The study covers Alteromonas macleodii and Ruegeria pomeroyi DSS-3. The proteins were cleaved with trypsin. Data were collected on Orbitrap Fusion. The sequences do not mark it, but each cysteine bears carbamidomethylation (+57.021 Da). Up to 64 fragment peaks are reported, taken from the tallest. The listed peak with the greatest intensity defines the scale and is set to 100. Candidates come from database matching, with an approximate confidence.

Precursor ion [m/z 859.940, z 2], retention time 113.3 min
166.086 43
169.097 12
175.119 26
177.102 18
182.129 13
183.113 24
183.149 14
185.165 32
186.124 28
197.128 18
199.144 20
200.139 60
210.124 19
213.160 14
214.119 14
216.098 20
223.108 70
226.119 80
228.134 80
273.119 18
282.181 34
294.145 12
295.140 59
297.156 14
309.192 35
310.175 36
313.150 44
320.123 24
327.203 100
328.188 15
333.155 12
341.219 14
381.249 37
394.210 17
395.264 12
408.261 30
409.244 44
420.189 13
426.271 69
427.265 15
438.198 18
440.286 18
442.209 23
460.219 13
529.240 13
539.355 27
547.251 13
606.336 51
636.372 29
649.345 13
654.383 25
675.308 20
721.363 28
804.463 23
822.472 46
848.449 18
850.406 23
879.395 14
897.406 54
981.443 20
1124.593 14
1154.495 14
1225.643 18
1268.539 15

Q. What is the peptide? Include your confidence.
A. QVVVIDPAPQSFSGAGF 99%

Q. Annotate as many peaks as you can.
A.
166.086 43 y1
169.097 12 int(PA)
175.119 26 unassigned
177.102 18 unassigned
182.129 13 unassigned
183.113 24 unassigned
183.149 14 unassigned
185.165 32 int(VI-CO)
186.124 28 unassigned
197.128 18 unassigned
199.144 20 int(VV)
200.139 60 a2
210.124 19 b2-H2O
213.160 14 int(VI)
214.119 14 unassigned
216.098 20 int(QS)
223.108 70 y2
226.119 80 int(PQ)
228.134 80 b2
273.119 18 int(SGAG)
282.181 34 unassigned
294.145 12 y3
295.140 59 int(PQS-H2O)
297.156 14 int(APQ)
309.192 35 b3-H2O
310.175 36 b3-NH3
313.150 44 int(PQS)
320.123 24 unassigned
327.203 100 b3
328.188 15 int(VID)
333.155 12 y4-H2O
341.219 14 unassigned
381.249 37 unassigned
394.210 17 int(PAPQ)
395.264 12 unassigned
408.261 30 b4-H2O
409.244 44 b4-NH3
420.189 13 y5-H2O
426.271 69 b4
427.265 15 unassigned
438.198 18 y5
440.286 18 unassigned
442.209 23 unassigned
460.219 13 int(PQSF)
529.240 13 unassigned
539.355 27 b5
547.251 13 int(PQSFS)
606.336 51 unassigned
636.372 29 b6-H2O
649.345 13 unassigned
654.383 25 b6
675.308 20 unassigned
721.363 28 unassigned
804.463 23 b8-H2O
822.472 46 b8
848.449 18 unassigned
850.406 23 unassigned
879.395 14 y9-H2O
897.406 54 y9
981.443 20 unassigned
1124.593 14 unassigned
1154.495 14 unassigned
1225.643 18 unassigned
1268.539 15 unassigned

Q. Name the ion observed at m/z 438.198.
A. m/z: 438.198 | Ion: y5 | Description: the last 5 residues (SGAGF), charge 1+

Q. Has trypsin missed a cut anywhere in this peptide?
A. It has none.

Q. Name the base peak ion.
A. The m/z 327.203 peak is b3, meaning the first 3 residues (QVV), charge 1+.